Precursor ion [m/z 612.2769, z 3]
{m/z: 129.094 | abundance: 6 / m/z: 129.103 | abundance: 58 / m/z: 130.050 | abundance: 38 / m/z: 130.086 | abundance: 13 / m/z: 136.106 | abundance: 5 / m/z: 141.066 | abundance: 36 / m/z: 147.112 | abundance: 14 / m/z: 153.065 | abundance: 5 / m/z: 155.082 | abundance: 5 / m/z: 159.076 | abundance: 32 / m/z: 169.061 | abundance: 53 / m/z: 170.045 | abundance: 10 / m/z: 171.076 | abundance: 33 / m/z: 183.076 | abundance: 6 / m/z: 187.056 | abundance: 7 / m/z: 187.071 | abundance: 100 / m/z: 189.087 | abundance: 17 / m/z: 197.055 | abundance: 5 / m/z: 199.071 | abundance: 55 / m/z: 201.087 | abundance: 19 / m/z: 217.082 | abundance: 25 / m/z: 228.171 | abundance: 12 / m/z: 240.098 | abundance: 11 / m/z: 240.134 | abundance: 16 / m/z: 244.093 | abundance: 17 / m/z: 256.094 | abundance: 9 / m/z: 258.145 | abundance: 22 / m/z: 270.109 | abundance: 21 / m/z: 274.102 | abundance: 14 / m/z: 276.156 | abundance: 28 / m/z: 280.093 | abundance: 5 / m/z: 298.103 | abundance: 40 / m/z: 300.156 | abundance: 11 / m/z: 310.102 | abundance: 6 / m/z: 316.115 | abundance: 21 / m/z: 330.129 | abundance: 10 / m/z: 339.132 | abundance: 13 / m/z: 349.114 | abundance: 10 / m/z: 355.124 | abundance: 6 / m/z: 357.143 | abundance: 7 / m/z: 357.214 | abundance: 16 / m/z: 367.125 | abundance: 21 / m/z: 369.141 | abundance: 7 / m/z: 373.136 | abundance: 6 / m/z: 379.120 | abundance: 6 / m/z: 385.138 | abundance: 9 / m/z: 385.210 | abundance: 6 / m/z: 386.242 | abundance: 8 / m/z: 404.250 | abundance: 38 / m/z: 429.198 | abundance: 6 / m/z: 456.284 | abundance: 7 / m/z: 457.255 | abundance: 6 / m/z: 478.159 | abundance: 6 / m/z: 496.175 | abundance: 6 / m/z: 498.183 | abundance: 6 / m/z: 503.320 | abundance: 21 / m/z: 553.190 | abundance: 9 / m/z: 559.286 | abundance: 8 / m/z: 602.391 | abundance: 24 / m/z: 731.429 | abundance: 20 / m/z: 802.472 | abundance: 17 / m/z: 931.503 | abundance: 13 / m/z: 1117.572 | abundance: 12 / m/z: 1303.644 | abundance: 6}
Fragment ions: b2 = 187.071 | y1-H2O = 129.103 | int(ES-H2O) = 199.071 | b2-H2O = 169.061 | b3-H2O = 298.103 | y3 = 404.250 | a2 = 159.076 | y2 = 276.156 | int(ES) = 217.082 | y5 = 602.391 | y2-H2O = 258.145 | b3 = 316.115 | y4 = 503.320 | y6 = 731.429 | int(EA) = 201.087 | y7 = 802.472 | int(ES-CO) = 189.087 | int(GEG) = 244.093 | y6-H2O++ = 357.214 | y1 = 147.112 | int(GES) = 274.102 | y1-NH3 = 130.086 | y8 = 931.503 | int(VK) = 228.171 | y10 = 1117.572 | int(AEV) = 300.156 | int(EEA) = 330.129 | int(GES-H2O) = 256.094 | b4-H2O = 385.138 | y3-H2O = 386.242 | y10++ = 559.286 | int(EVVK) = 456.284 | y8-H2O++ = 457.255 | int(EGEG) = 373.136 | y12 = 1303.644 | int(EAEV) = 429.198 | int(EA-H2O) = 183.076
Likeliest peptide: EGESEGEGEEAEVVKEK
Chance of being right: 99%
Modifications: none
Formula: C74H119N19O35
Bond coverage: 12 of 16
Neutral mass: 1833.809 Da
Stretches of unproven order: E1-G2, S4-E5, G6-E7, G8-E9

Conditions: The peptides come from proteins digested with trypsin. Peptides were fragmented with HCD.